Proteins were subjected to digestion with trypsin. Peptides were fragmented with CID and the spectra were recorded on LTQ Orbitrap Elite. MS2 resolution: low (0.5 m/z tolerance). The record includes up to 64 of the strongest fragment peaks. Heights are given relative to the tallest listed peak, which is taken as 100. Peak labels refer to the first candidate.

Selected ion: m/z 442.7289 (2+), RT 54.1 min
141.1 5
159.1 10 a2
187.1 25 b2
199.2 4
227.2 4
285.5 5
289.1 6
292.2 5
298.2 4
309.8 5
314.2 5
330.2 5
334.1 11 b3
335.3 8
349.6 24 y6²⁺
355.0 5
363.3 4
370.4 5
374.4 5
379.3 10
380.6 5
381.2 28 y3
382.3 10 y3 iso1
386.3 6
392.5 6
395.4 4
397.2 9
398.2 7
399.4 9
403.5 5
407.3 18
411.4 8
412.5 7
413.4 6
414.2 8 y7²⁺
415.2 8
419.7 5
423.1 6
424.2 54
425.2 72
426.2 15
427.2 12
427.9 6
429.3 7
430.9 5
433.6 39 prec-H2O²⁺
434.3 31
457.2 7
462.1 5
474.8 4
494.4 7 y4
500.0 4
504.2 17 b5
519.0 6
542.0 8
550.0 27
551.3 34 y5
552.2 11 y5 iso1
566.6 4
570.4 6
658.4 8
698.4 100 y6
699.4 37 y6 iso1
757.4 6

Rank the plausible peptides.
1. GEFGISFK, probability 99%